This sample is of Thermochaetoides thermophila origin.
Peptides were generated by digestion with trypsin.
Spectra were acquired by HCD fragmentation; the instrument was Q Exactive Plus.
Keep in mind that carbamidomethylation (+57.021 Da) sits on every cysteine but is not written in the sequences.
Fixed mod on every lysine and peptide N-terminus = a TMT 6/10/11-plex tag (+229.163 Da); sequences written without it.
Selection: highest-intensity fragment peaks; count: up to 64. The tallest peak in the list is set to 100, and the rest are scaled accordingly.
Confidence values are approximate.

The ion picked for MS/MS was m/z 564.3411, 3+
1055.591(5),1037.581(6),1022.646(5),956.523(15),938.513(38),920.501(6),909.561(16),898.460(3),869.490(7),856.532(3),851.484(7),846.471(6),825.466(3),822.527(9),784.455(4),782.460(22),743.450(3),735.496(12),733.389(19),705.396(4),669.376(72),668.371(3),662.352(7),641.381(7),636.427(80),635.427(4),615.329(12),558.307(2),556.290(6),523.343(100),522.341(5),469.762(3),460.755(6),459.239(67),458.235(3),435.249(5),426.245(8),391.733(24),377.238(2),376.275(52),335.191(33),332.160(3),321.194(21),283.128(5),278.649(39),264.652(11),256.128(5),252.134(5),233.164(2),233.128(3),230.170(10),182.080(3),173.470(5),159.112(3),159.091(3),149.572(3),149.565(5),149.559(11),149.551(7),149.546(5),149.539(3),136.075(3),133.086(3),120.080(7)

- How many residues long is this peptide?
  11 residues long.

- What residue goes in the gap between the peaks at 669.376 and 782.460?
  gap=113.084; residue=leucine or isoleucine (L/I); residue mass=113.084

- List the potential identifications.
  DNPLLSSVLFK - near certain, 99%

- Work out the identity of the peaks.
  376.28 y1, 523.34 y2, 636.43 y3, 735.50 y4, 822.53 y5, 909.56 y6, 1022.65 y7, 459.24 b2, 556.29 b3, 669.38 b4, 782.46 b5, 869.49 b6, 956.52 b7, 1055.59 b8, 851.48 b6-H2O, 938.51 b7-H2O, 1037.58 b8-H2O, 641.38 a4, 120.08 immonium F, 230.17 cleaved tag

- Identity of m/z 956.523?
  What appears at m/z 956.523 is b7, namely the first 7 residues (DNPLLSS), charge 1+.

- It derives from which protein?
  14-3-3 domain-containing protein (CTHT_0065930, G0SGD5, Chaetomium thermophilum), residues 21 to 31.

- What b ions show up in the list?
  b2, b3, b4, b5, b6, b7 and b8.

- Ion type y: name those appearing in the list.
  y1, y2, y3, y4, y5, y6 and y7.